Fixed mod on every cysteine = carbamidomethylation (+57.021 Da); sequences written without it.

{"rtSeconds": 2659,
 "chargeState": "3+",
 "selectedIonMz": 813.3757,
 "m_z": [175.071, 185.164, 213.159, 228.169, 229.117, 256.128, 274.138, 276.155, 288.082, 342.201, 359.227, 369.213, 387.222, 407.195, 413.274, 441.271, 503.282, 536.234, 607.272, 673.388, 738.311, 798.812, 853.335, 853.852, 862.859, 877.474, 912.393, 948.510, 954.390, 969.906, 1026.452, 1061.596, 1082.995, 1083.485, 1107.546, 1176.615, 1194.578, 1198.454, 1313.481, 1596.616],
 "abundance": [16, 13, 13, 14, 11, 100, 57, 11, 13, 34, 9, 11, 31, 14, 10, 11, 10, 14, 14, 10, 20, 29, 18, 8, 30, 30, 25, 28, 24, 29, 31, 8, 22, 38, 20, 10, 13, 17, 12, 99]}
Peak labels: {"y2": 276.155, "y3": 407.195, "y4": 536.234, "y5": 607.272, "y6": 738.311, "y7": 853.335, "y8": 954.390, "y10": 1198.454, "y11": 1313.481, "y13": 1596.616, "y13(2+)": 798.812, "y14(2+)": 862.859, "y15(2+)": 912.393, "y16(2+)": 969.906, "y17(2+)": 1026.452, "y18(2+)": 1082.995, "b2": 175.071, "b3": 274.138, "b4": 387.222, "y14-18(2+)": 853.852, "b3-18": 256.128, "b4-18": 369.213, "a4": 359.227, "internal VL-28": 185.164, "internal VL": 213.159, "internal VK": 228.169, "internal LD": 229.117, "internal LLD": 342.201, "internal SVLL": 413.274, "internal VLLD": 441.271}
Best hit: SSVLLDVKPWDDETDMAEMEK
Conf.: 99%
Other contenders: none
PTMs: none | Mass error: +1.0 ppm | Intensity explained: 81% | Bond coverage: 16 of 20 | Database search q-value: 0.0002
Probably co-isolated: DGDYDLAGFAVGAVEK/2 at m/z 813.89, with b3 288.082, y5 503.282, y7 673.388, y9 877.474, y10 948.510, y11 1061.596, y12 1176.615

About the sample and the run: Enzymatic digestion was performed using trypsin. The instrument in this experiment was Q Exactive Plus.